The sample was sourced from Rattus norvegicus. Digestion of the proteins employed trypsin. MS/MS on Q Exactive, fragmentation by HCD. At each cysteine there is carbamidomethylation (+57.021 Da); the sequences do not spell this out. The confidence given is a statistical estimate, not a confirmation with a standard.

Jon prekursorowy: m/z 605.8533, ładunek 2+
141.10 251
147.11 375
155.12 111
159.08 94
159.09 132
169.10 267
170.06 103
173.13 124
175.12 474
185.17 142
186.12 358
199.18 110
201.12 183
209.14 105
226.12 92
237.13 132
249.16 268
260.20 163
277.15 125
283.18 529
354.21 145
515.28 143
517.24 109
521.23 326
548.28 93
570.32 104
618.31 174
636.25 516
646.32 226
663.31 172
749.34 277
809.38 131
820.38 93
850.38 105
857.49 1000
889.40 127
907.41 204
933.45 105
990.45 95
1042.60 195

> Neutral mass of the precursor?
From (m/z − 1.00728) × 2 we get 1209.692 Da.

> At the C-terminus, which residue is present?
It is lysine (K).

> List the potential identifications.
#1 APGKPLNCIIK - confident

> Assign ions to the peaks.
mz,ion
857.49,y7
283.18,int. PGK
147.11,y1
169.10,b2
141.10,a2
1042.60,y9
260.20,y2
354.21,b4
226.12,b3

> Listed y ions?
y1, y2, y7 and y9.